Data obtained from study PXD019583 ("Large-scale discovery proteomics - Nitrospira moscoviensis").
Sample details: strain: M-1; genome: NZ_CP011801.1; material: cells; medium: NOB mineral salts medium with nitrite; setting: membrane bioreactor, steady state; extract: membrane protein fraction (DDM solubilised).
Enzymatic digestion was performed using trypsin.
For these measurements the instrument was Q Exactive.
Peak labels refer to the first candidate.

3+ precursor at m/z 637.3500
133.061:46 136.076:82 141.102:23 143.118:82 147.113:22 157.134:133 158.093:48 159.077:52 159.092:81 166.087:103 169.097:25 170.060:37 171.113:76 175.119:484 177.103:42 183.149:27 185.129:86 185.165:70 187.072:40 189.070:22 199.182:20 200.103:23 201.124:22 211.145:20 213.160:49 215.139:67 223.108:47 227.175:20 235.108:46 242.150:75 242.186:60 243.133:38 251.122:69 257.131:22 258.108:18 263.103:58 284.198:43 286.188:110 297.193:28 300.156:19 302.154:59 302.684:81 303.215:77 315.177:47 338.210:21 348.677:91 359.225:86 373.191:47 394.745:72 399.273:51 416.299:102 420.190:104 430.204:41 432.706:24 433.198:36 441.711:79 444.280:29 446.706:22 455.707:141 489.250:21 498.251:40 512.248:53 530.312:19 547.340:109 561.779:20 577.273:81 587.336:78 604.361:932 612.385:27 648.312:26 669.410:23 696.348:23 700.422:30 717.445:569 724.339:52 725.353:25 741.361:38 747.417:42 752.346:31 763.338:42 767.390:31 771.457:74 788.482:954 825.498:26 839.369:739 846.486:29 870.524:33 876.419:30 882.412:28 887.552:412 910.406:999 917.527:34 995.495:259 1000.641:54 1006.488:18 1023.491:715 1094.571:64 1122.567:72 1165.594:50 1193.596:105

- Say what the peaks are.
  int. VA-CO 143.118, int. AL-CO 157.134, b3++ 158.093, b2 159.077, int. VA 171.113, y1 175.119, int. AL 185.129, int. LV-CO 185.165, int. DA 187.072, int. GM 189.070, int. LV 213.160, int. DF-CO 235.108, int. ALG 242.150, int. LK 242.186, int. DF 263.103, int. ALV 284.198, y2-NH3 286.188, int. DAL 300.156, int. LGM 302.154, y5++ 302.684, y2 303.215, b3 315.177, y6++ 359.225, int. ALGM 373.191, y7++ 394.745, y3-NH3 399.273, y3 416.299, b7++ 420.190, b4 430.204, y8++ 444.280, b8-H2O++ 446.706, b8++ 455.707, b9++ 512.248, y4-NH3 530.312, y4 547.340, b10++ 561.779, b5 577.273, y5-NH3 587.336, y5 604.361, a6 696.348, y6-NH3 700.422, y6 717.445, b6 724.339, y7-NH3 771.457, y7 788.482, b7 839.369, y8-NH3 870.524, a8 882.412, y8 887.552, b8 910.406, a9 995.495, y9 1000.641, b9 1023.491, a10 1094.571, b10 1122.567, a11 1165.594, b11 1193.596

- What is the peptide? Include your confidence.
  SARDFFDALVALGMLKR - 99%

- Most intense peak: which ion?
  The peak at m/z 910.406 comes from b8, that is, the first 8 residues (SARDFFDA), charge 1+.

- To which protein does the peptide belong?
  Tetracenomycin polyketide synthesis 8-O-methyl transferase TcmO (tcmO, A0A0K2GC41), residues 56 to 72.

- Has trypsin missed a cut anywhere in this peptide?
  2 altogether: after R3 and K16.